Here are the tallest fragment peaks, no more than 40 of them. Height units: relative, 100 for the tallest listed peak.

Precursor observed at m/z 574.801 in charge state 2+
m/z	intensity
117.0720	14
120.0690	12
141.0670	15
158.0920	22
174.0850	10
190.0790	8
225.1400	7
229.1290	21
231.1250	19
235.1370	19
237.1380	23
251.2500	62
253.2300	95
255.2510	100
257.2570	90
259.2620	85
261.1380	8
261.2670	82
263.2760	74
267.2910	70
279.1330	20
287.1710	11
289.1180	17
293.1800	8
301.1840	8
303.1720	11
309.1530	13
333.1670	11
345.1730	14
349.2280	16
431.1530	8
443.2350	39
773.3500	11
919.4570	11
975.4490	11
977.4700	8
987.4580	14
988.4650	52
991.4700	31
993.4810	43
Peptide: [TMTpro]-ASGADGGGPR - tentative, 60% / anything else - tentative, 40%
Observed mass: 1147.587 Da
Assigned peaks: 158.0920 = y1-NH3+ | 443.2350 = y5+ | 773.3500 = y9+

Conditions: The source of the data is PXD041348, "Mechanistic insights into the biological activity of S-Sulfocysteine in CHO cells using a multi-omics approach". Sample from Cricetulus griseus. Conditions of this sample: run type: fraction series; strain: CHO-K1 GS; material: cells; extract: tryptic peptides, high pH reversed-phase fraction; fraction: fraction 1. Enzyme: trypsin. The peptides were measured on timsTOF Pro.